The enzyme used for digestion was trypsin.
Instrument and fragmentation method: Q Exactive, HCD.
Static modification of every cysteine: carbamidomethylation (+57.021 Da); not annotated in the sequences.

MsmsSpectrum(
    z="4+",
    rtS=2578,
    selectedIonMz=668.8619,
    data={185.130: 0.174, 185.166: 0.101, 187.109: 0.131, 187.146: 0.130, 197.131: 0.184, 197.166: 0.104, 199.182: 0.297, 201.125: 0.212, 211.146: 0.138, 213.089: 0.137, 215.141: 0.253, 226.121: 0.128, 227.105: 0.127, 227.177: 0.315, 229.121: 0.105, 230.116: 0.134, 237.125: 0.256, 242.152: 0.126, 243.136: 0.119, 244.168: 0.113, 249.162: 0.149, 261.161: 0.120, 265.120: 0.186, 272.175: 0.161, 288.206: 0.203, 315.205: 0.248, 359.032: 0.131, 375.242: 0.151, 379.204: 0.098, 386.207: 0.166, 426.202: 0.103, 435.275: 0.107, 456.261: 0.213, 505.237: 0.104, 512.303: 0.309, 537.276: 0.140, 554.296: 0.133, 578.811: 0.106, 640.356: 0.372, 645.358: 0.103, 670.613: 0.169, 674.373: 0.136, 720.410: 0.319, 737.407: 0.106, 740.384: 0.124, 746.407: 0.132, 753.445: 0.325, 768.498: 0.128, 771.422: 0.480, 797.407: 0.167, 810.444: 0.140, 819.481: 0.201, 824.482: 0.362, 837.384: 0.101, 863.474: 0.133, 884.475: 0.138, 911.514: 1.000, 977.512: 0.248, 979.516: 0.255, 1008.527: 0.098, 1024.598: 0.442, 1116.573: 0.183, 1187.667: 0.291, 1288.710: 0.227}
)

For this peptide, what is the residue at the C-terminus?
R, that is, arginine.

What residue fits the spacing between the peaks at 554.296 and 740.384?
They sit 186.088 apart, and that matches tryptophan (W) (residue mass 186.079).

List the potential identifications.
KPDVNWGSSTQALTYLSALQHSIR [firm]

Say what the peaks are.
288.21 y2
375.24 y3
426.20 int(PDVN)
456.26 y8^2+
512.30 y4
537.28 b5-17
554.30 b5
640.36 y5
740.38 b6
753.45 y6
797.41 b7
824.48 y7
911.51 y8
1008.53 b19-17^2+
1024.60 y9
1187.67 y10
1288.71 y11